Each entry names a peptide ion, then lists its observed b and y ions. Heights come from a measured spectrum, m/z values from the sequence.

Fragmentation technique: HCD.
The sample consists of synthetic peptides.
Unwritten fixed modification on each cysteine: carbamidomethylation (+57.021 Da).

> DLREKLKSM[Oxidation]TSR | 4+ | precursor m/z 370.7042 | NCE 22
[
175.1190 (6.3) [y1]
193.1133 (2.8) [b3^2+]
229.1183 (5.7) [b2]
255.6207 (1.8) [y4^2+]
262.1510 (23.4) [y2]
280.1532 (7.7) [y7^3+]
299.1367 (3.3) [y5^2+]
321.6821 (7.1) [b5^2+]
322.8515 (10.8) [y8^3+]
363.1987 (44.3) [y3]
365.8658 (2.0) [y9^3+]
373.2060 (2.8) [b9^3+]
378.2242 (6.8) [b6^2+]
385.2194 (8.0) [b3]
406.8885 (2.8) [b10^3+]
417.8994 (100.0) [y10^3+]
419.7262 (80.5) [y7^2+]
435.8992 (2.8) [b11^3+]
442.2716 (6.3) [b7^2+]
455.5941 (41.8) [y11^3+]
483.7737 (7.4) [y8^2+]
485.7876 (1.9) [b8^2+]
514.2620 (10.9) [b4]
548.2950 (3.7) [y9^2+]
597.2661 (11.0) [y5]
642.3569 (4.9) [b5]
]

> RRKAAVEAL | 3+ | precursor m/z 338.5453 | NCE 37
[
132.1019 (100.0) [y1]
157.1084 (7.5) [b2^2+]
203.1390 (10.9) [y2]
221.1559 (9.2) [b3^2+]
256.6744 (12.3) [b4^2+]
292.1930 (45.0) [b5^2+]
341.7272 (33.5) [b6^2+]
406.2485 (69.1) [b7^2+]
512.3416 (6.5) [b4]
583.3787 (18.2) [b5]
811.4897 (8.7) [b7]
]

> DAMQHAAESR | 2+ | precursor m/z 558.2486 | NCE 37
[
175.1190 (15.3) [y1]
187.0713 (23.9) [b2]
262.1510 (59.2) [y2]
318.1118 (12.1) [b3]
327.6368 (1.0) [b6^2+]
335.6670 (36.7) [y6^2+]
399.6963 (2.9) [y7^2+]
446.1704 (1.2) [b4]
462.2307 (38.6) [y4]
465.2165 (11.5) [y8^2+]
500.7351 (7.0) [y9^2+]
533.2678 (89.6) [y5]
583.2293 (6.5) [b5]
654.2664 (6.1) [b6]
670.3267 (100.0) [y6]
725.3035 (3.3) [b7]
798.3853 (39.9) [y7]
854.3461 (1.7) [b8]
929.4258 (12.8) [y8]
]

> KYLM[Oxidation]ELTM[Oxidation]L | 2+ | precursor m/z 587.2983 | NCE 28
[
132.1019 (35.5) [y1]
279.1373 (100.0) [y2]
292.1656 (11.7) [b2]
341.1674 (4.4) [b5^2+]
380.1850 (48.3) [y3]
397.7095 (5.1) [b6^2+]
405.2496 (18.1) [b3]
448.2333 (23.8) [b7^2+]
493.2690 (6.5) [y4]
521.7510 (17.0) [b8^2+]
552.2850 (17.7) [b4]
622.3116 (3.3) [y5]
681.3276 (46.8) [b5]
769.3470 (4.2) [y6]
794.4117 (72.6) [b6]
895.4594 (87.4) [b7]
1042.4948 (51.0) [b8]
]

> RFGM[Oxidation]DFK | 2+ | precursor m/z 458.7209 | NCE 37
[
147.1128 (92.9) [y1]
254.6205 (7.2) [b4^2+]
294.1812 (100.0) [y2]
304.1768 (6.7) [b2]
361.1983 (29.9) [b3]
409.2082 (4.1) [y3]
508.2337 (16.4) [b4]
613.2650 (0.6) [y5]
623.2606 (70.0) [b5]
770.3290 (2.7) [b6]
]

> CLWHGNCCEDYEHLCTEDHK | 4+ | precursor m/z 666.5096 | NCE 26
[
147.1128 (13.0) [y1]
274.1220 (23.3) [b2]
284.1717 (49.6) [y2]
384.6660 (12.6) [b6^2+]
464.6813 (24.8) [b7^2+]
544.6966 (7.6) [b8^2+]
579.2277 (7.9) [y13^3+]
584.7562 (4.1) [y9^2+]
587.8783 (3.4) [b13^3+]
597.2602 (9.1) [b4]
609.2179 (4.2) [b9^2+]
629.2889 (3.9) [y5]
632.5713 (18.0) [y14^3+]
654.2817 (3.7) [b5]
723.8013 (52.6) [y11^2+]
735.2791 (17.1) [y17^3+]
768.3246 (20.2) [b6]
788.3226 (65.8) [y12^2+]
789.3196 (27.9) [y6]
793.9556 (3.0) [b18^3+]
797.3055 (100.0) [y18^3+]
835.0002 (13.5) [y19^3+]
868.3380 (48.2) [y13^2+]
881.3138 (3.6) [b13^2+]
902.4036 (9.5) [y7]
928.3552 (11.3) [b7]
948.3533 (12.3) [y14^2+]
1033.8855 (12.9) [y16^2+]
1190.4297 (3.5) [b18^2+]
]

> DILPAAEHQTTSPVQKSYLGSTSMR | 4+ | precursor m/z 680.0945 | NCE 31
[
175.1190 (5.3) [y1]
229.1183 (82.0) [b2]
342.2024 (15.5) [b3]
393.1915 (4.4) [y3]
439.2551 (1.1) [b4]
485.2538 (2.8) [y13^3+]
488.2484 (2.3) [b9^2+]
494.2391 (2.2) [y4]
565.2872 (9.9) [y10^2+]
581.2712 (4.4) [y5]
624.3157 (9.7) [y17^3+]
629.3165 (6.1) [y11^2+]
638.2927 (29.8) [y6]
670.0021 (2.4) [y18^3+]
678.8506 (1.5) [y12^2+]
681.3384 (32.2) [b13^2+]
727.3770 (15.7) [y13^2+]
736.6953 (6.8) [y20^3+]
751.3767 (17.4) [y7]
760.3743 (9.7) [y21^3+]
770.8931 (6.9) [y14^2+]
792.7253 (100.0) [y22^3+]
821.4169 (10.7) [y15^2+]
830.4199 (28.6) [y23^3+]
848.4197 (4.6) [b24^3+]
871.9407 (7.7) [y16^2+]
914.4400 (15.3) [y8]
935.9700 (6.3) [y17^2+]
1001.4720 (28.9) [y9]
1004.4995 (7.8) [y18^2+]
1129.5670 (9.6) [y10]
1257.6256 (3.4) [y11]
]